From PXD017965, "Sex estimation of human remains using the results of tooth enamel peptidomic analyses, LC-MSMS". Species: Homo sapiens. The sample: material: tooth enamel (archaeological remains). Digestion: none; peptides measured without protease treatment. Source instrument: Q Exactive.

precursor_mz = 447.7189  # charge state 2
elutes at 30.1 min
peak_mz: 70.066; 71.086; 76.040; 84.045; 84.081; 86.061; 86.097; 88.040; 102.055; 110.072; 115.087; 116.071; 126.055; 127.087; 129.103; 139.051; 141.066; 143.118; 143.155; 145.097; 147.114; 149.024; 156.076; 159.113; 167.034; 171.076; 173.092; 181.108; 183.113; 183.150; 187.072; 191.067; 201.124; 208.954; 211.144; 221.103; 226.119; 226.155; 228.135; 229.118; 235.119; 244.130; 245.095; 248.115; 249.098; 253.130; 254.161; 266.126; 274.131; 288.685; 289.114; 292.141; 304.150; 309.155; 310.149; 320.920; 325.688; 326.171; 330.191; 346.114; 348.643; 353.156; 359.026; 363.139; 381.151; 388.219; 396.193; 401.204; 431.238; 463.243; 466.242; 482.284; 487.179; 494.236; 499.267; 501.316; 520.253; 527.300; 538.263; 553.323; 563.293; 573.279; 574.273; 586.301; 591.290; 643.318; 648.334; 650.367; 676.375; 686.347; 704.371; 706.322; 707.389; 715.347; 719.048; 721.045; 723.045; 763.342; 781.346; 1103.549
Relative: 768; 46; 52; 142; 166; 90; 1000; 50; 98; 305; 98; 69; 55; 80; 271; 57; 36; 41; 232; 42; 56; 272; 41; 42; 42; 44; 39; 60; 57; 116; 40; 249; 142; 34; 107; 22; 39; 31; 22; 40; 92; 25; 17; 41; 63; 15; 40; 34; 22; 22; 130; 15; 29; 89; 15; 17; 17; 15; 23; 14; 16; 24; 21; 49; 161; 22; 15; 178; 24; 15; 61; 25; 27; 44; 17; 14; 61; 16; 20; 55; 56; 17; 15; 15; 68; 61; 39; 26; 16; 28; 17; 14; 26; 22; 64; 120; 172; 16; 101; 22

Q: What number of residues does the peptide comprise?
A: Residues: 8.

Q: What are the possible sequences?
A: LDQHPIDG (almost certain)

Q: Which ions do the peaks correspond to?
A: 70.066 is immonium P; 76.040 is y1; 84.045 is immonium Q-NH3; 86.097 is immonium L/I; 88.040 is immonium D; 110.072 is immonium H; 183.150 is int. PI-CO; 191.067 is y2; 201.124 is a2; 211.144 is int. PI; 229.118 is b2; 235.119 is int. HP; 266.126 is int. QH; 304.150 is y3; 326.171 is int. PID; 381.151 is int. DQH; 401.204 is y4; 466.242 is a4; 494.236 is b4; 520.253 is y5-H2O; 538.263 is y5; 563.293 is a5; 573.279 is b5-H2O; 591.290 is b5; 676.375 is a6; 704.371 is b6; 763.342 is y7-H2O; 781.346 is y7

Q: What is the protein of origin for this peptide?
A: SPARC (SPARC, P09486), residues 238 to 245.

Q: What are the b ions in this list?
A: b2, b4, b5 and b6.

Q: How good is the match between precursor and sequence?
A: Error -1.2 ppm vs. calculated m/z 447.7194.